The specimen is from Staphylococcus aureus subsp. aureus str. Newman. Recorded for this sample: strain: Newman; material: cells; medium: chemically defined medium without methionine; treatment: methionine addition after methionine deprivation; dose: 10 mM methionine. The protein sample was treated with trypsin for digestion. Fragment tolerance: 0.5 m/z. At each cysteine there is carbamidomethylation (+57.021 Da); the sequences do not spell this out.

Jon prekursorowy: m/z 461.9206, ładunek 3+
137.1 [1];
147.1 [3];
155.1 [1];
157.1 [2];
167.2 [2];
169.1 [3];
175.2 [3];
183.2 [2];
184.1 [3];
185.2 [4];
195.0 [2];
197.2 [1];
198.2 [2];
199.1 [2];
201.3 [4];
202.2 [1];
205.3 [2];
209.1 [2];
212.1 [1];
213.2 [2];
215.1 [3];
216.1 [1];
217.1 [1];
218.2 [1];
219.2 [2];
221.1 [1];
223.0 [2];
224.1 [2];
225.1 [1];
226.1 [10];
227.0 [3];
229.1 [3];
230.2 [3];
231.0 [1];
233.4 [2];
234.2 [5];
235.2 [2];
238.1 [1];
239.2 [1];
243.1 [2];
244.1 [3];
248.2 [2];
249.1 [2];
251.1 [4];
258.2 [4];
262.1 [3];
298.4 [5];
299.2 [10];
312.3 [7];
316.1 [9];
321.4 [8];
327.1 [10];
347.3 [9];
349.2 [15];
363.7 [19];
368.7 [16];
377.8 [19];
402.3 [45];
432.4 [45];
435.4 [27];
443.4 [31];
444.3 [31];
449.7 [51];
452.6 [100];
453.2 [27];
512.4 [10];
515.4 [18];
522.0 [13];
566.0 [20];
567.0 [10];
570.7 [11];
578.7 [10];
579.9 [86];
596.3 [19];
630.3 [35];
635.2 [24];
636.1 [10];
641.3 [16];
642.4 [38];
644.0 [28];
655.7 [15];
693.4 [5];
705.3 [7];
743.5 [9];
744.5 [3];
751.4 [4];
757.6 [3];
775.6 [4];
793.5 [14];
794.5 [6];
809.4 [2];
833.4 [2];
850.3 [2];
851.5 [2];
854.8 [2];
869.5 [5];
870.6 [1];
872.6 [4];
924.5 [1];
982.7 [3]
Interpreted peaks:
- 147.1: y(1) +K
- 234.2: y(2) +S
- 402.3: y(4) +PA
- 515.4: y(5) +I
- 630.3: y(6) +D
- 316.1: y(6) 2+
- 743.5: y(7) +I
- 872.6: y(8) +E
- 579.9: y(11) 2+ +TGK
- 644.0: y(12) 2+ +Q
- 226.1: b(2) +PQ
- 327.1: b(3) +T
- 512.4: b(5) +GK
- 641.3: b(6) +E
- 321.4: b(6) 2+
- 377.8: b(7) 2+ +I
- 869.5: b(8) +D
- 435.4: b(8) 2+
- 209.1: b(2)-NH3
- 368.7: b(7)-H2O 2+
- 198.2: a(2)
- 299.2: a(3)
- 744.5: y(7) M+1
- 870.6: b(8) M+1
Candidates, best first:
1. PQTGKEIDIPASK	0.99
Calculated monoisotopic mass: 1382.7405 Da | Taxon: Staphylococcus aureus | Termini: one end was not made by the enzyme